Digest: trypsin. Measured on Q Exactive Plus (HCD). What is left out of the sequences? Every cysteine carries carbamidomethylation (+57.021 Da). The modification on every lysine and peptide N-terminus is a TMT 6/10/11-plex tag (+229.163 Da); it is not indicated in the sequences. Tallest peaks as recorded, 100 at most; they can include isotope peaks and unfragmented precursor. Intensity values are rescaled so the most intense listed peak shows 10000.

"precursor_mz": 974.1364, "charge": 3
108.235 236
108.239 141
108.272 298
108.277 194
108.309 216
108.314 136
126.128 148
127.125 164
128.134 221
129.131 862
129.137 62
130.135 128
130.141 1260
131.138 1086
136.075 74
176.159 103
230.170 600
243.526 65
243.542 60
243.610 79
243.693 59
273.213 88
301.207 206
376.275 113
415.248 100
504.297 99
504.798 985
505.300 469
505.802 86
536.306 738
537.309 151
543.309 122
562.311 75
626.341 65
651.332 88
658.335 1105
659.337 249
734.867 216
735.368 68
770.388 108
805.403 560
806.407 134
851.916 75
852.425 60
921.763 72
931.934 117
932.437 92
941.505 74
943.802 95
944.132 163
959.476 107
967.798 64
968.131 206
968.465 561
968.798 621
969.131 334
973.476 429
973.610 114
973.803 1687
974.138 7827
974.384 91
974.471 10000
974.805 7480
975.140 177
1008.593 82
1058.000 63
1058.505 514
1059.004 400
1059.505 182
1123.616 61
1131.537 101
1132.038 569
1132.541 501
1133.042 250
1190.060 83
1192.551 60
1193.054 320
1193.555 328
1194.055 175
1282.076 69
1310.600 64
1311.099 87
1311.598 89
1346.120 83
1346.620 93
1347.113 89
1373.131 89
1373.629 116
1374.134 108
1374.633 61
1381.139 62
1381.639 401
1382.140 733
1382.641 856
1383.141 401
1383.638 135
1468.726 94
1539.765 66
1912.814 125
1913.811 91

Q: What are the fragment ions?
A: 376.275 y1 +K, 536.306 y2 +C, 651.332 y3 +D, 1008.593 y4 +K, 504.798 y4²⁺, 1123.616 y5 +D, 562.311 y5²⁺, 626.341 y6²⁺ +Q, 1468.726 y8 +GC, 734.867 y8²⁺, 1539.765 y9 +A, 770.388 y9²⁺, 851.916 y10²⁺ +Y, 931.934 y11²⁺ +C, 1058.505 y14²⁺ +PGV, 1132.038 y15²⁺ +F, 1310.600 y18²⁺ +NQD, 301.207 b1 +A, 415.248 b2 +N, 543.309 b3 +Q, 658.335 b4 +D, 805.403 b5 +F, 959.476 b7 +PG, 1381.639 b10 +VCY, 1912.814 b15, 1193.054 b17²⁺ +KD, 273.213 a1, 968.131 precursor-H2O³⁺, 968.465 precursor-NH3³⁺, 974.138 precursor³⁺, 136.075 immonium Y, 230.170 intact tag, 126.128 reporter, 127.125 reporter, 128.134 reporter, 129.131 reporter, 129.137 reporter, 130.135 reporter, 130.141 reporter, 131.138 reporter, 505.300 y4²⁺ isotope, 505.802 y4²⁺ 2nd isotope, 537.309 y2 isotope, 659.337 b4 isotope, 735.368 y8²⁺ isotope, 806.407 b5 isotope, 852.425 y10²⁺ isotope, 932.437 y11²⁺ isotope, 968.798 precursor-NH3³⁺ isotope, 969.131 precursor-NH3³⁺ 2nd isotope, 974.471 precursor³⁺ isotope, 974.805 precursor³⁺ 2nd isotope, 975.140 precursor³⁺ 3rd isotope, 1059.004 y14²⁺ isotope, 1059.505 y14²⁺ 2nd isotope, 1132.541 y15²⁺ isotope, 1133.042 y15²⁺ 2nd isotope, 1193.555 b17²⁺ isotope, 1194.055 b17²⁺ 2nd isotope, 1311.099 y18²⁺ isotope, 1311.598 y18²⁺ 2nd isotope, 1913.811 b15 isotope

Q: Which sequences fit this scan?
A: ANQDFPGVCYAGCQDKDCK, high

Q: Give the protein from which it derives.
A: DNA-binding protein (DQK91_02455, A0A6P1ZLI1), residues 2 to 20.

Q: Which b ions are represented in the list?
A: b1, b2, b3, b4, b5, b7, b10, b15 and b17.

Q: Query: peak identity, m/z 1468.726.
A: The peak at m/z 1468.726 belongs to y8, i.e. the last 8 residues (GCQDKDCK), charge 1+.

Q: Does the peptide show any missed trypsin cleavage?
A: The number of missed sites is 1: after K16.